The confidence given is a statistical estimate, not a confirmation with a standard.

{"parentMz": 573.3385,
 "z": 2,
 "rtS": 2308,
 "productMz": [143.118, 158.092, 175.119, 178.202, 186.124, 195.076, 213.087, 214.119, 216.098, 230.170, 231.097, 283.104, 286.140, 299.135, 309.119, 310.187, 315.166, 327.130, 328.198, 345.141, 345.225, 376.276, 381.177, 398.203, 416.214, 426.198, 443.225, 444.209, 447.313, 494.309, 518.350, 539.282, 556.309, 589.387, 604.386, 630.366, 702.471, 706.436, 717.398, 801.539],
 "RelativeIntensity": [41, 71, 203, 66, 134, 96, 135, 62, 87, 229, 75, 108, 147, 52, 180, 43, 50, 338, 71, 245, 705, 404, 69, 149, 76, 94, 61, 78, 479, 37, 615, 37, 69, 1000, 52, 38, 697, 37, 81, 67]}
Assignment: ETNVLAAAK(tmt) (very strong, 99%)
Mods: a TMT 6/10/11-plex tag on K9; Chemical formula: C47[13C]4H89N12[15N]O16; Monoisotopic mass: 1144.6655 Da; Precursor error: -2.6 ppm; Share of listed intensity explained: 67%; Bonds covered: 7 of 8; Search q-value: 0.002; Protein: STE20-like serine/threonine-protein kinase (Slk, O54988)
Labelled peaks: y1 (376.276) | y2 (447.313) | y3 (518.350) | y4 (589.387) | y5 (702.471) | y6 (801.539) | b2 (231.097) | b3 (345.141) | b4 (444.209) | b2-H2O (213.087) | b3-H2O (327.130) | b4-H2O (426.198) | b5-H2O (539.282) | a4 (416.214) | int(NV-CO) (186.124) | int(NV) (214.119) | int(TN) (216.098) | int(TNV) (315.166) | cleaved tag (230.170)

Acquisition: This one is from Mus musculus. The sample: run type: fraction series; material: liver; genotype: Hlcs floxed; time: 24 h fasted; tmt mix: eGFP-injected control and iCre-injected Hlcs liver knockout; fraction: 21. Cleavage enzyme: trypsin. Precursors were fragmented using HCD; instrument: Orbitrap Fusion Lumos.